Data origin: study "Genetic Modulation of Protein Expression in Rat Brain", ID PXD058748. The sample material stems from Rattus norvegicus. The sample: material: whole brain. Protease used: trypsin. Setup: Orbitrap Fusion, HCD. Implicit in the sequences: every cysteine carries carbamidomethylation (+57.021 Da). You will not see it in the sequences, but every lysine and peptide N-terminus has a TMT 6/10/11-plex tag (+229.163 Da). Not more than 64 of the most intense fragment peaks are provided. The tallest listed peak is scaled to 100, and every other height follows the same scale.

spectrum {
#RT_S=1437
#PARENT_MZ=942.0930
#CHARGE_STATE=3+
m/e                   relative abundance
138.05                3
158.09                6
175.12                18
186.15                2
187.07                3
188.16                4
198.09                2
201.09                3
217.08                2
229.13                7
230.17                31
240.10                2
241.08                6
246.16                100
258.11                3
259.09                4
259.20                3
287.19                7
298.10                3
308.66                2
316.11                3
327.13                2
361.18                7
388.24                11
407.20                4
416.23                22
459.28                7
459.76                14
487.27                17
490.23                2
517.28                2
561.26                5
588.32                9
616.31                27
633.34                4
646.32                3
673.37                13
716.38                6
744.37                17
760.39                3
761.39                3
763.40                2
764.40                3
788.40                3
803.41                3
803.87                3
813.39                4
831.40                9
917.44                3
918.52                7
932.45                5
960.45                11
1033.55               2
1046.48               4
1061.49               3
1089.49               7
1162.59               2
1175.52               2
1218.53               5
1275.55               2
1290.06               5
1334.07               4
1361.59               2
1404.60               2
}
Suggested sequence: GEAEQSEEEGEEEEDKAEDAR, 0.99
PTMs: only the fixed ones
Calculated mass: 2823.2572 Da
Mass error: -0.0 ppm
Share of listed intensity explained: 89%
Backbone bonds with an ion: 20 of 20
Taxon: Rattus norvegicus
Order not fixed by the main ion series: none
What each peak is: 158.09 = y1-NH3; 175.12 = y1; 187.07 = int(EG); 201.09 = int(EA); 217.08 = int(SE); 229.13 = y2-NH3; 230.17 = whole tag; 240.10 = int(EQ-H2O); 241.08 = int(EE-H2O); 246.16 = y2; 258.11 = int(EQ); 259.09 = int(EE); 259.20 = a1; 287.19 = b1; 298.10 = int(EEG-H2O); 316.11 = int(EEG); 361.18 = y3; 388.24 = a2; 416.23 = b2; 459.28 = a3; 459.76 = y6++; 487.27 = b3; 490.23 = y4; 517.28 = y7++; 561.26 = y5; 588.32 = a4; 616.31 = b4; 646.32 = y9++; 673.37 = int(EDKA); 716.38 = a5; 744.37 = b5; 803.41 = a6; 803.87 = y12++; 813.39 = b6-H2O; 831.40 = b6; 918.52 = y6; 932.45 = a7; 960.45 = b7; 1033.55 = y7; 1061.49 = a8; 1089.49 = b8; 1162.59 = y8; 1218.53 = b9; 1275.55 = b10; 1290.06 = b19++; 1404.60 = b11